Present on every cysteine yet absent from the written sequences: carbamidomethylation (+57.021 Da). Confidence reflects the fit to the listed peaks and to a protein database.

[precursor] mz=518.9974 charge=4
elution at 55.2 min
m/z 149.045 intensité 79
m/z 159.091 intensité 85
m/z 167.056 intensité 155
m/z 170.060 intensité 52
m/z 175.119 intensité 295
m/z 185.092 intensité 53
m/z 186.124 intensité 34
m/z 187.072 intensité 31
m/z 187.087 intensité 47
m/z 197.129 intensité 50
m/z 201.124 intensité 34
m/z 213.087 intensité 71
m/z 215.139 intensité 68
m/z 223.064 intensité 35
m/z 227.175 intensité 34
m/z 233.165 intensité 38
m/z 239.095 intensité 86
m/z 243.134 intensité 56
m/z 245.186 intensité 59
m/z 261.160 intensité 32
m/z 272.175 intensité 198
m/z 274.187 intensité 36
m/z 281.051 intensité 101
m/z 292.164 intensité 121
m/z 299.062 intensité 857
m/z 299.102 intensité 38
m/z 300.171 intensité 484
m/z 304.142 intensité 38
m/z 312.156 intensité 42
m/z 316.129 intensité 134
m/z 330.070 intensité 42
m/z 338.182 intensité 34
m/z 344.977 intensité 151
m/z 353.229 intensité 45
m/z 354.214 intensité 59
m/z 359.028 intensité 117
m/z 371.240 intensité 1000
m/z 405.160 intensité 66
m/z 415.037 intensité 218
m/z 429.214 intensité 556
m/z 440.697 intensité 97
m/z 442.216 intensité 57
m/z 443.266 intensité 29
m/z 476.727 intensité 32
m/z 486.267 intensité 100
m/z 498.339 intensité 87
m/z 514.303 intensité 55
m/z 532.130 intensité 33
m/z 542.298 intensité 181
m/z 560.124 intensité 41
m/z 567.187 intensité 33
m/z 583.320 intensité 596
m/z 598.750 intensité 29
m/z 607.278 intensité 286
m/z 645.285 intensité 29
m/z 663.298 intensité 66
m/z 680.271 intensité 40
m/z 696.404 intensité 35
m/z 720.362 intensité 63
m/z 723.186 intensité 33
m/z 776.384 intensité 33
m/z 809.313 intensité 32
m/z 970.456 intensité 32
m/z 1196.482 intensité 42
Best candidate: IWELIDAM(ox)DSYIPDPVR plus an aluminium ion in place of three protons (+23.958 Da), site not determined (prob. 0.90)
Peaks accounted for: [(159.091, "imm W"), (175.119, "y_1"), (186.124, "y_3 2+"), (187.072, "int(DA)"), (197.129, "int(PV)"), (215.139, "int(EL-CO)"), (227.175, "int(LI)"), (243.134, "int(EL)"), (272.175, "a_2"), (274.187, "y_2"), (300.171, "b_2"), (304.142, "y_5 2+"), (316.129, "int(WE)"), (353.229, "y_3-H2O"), (354.214, "y_3-NH3"), (371.240, "y_3"), (429.214, "b_3"), (442.216, "y_7 2+"), (476.727, "y_8-H2O 2+"), (514.303, "a_4"), (542.298, "b_4"), (607.278, "y_5"), (720.362, "y_6"), (970.456, "y_8")]

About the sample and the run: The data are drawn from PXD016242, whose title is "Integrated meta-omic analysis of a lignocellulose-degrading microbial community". Conditions of this sample: organism: SEM1b microbial consortium (Ruminiclostridium thermocellum, Coprothermobacter proteolyticus, Methanothermobacter thermautotrophicus and others); material: cells from culture; medium: spruce cellulose medium; time: 38 h. For digestion, trypsin was used. Tandem mass spectra were obtained on Q Exactive by means of HCD fragmentation.